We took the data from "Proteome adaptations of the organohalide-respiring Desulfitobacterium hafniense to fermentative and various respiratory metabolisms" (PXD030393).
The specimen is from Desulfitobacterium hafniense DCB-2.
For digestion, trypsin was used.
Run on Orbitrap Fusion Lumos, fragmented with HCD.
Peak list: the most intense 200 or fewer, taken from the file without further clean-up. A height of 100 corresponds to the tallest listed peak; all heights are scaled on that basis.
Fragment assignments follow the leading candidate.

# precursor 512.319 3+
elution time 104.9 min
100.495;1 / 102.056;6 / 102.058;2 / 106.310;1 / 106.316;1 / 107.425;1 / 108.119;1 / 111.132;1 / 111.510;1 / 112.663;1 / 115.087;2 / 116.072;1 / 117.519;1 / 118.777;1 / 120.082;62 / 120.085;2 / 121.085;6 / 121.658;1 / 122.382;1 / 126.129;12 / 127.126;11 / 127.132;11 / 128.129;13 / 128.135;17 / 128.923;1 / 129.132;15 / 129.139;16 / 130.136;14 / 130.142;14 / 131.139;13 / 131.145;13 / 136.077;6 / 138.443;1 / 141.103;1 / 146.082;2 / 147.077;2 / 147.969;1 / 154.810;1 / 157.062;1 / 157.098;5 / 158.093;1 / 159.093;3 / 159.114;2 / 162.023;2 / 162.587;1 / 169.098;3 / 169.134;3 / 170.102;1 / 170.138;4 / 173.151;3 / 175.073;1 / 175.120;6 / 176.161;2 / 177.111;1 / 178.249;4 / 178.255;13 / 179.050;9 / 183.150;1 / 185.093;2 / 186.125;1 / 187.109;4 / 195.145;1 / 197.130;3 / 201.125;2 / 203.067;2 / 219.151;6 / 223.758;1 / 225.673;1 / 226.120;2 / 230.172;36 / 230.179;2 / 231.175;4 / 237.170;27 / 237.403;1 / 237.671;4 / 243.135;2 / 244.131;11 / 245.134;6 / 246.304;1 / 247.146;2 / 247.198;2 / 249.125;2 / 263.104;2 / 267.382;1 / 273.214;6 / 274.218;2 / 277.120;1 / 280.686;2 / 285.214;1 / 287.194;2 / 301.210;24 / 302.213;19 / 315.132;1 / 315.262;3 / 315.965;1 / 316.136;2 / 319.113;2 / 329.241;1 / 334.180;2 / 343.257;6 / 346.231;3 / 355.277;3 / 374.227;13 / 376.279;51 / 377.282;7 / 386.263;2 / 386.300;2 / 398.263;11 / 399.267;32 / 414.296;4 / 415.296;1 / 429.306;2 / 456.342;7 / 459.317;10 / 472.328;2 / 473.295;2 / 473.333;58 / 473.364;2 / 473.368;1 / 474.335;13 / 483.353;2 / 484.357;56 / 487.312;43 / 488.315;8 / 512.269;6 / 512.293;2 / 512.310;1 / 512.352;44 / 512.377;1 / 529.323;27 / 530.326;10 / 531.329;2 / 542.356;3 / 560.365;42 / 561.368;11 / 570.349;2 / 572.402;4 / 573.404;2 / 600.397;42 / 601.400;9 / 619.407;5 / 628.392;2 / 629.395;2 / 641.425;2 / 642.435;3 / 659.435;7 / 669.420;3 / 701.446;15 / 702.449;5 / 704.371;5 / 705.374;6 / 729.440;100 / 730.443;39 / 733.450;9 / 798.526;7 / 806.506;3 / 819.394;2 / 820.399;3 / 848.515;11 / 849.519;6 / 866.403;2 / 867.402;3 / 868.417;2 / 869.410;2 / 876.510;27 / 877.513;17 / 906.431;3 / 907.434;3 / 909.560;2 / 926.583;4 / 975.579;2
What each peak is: imm(E) at 102.056; imm(F) at 120.082; imm(F) M+1 at 121.085; reporter ion at 126.129; reporter ion at 127.126; reporter ion at 127.132; reporter ion at 128.129; reporter ion at 128.135; reporter ion at 129.132; reporter ion at 129.139; reporter ion at 130.136; reporter ion at 130.142; reporter ion at 131.139; reporter ion at 131.145; int. SP-CO at 157.098; int. VS-CO at 159.114; int. VS-H2O at 169.098; int. SP at 185.093; int. VS at 187.109; int. SI at 201.125; int. FV-CO at 219.151; tag ion at 230.172; tag ion M+1 at 231.175; y2 2+ at 237.170; y2 2+ M+1 at 237.671; int. LE at 243.135; int. FV at 247.146; int. EF-CO at 249.125; int. EF at 277.120; y3 2+ at 280.686; b1 at 287.194; int. FVS at 334.180; a2 at 346.231; b2 at 374.227; y1 at 376.279; y1 M+1 at 377.282; a3 at 459.317; y2 at 473.333; y2 M+1 at 474.335; b3 at 487.312; b3 M+1 at 488.315; y3-H2O at 542.356; y3 at 560.365; y3 M+1 at 561.368; a4 at 572.402; a4 M+1 at 573.404; b4 at 600.397; b4 M+1 at 601.400; y4-H2O at 641.425; y4 at 659.435; a5 at 701.446; a5 M+1 at 702.449; b5 at 729.440; b5 M+1 at 730.443; y5 at 806.506; a6 at 848.515; a6 M+1 at 849.519; b6 at 876.510; b6 M+1 at 877.513; b7 at 975.579
Suggested sequence: (tmt)-GSILEFVSPK(tmt), confident
Modified residues: a TMT 6/10/11-plex tag on the N-terminus and a TMT 6/10/11-plex tag on K10; Elemental formula: C66[13C]8H121N13[15N]2O19; Explained intensity: 64%; From protein: DNA polymerase III subunit delta (Dhaf_4316, B8FUQ1); Location: 132-141; Taxon: Desulfitobacterium hafniense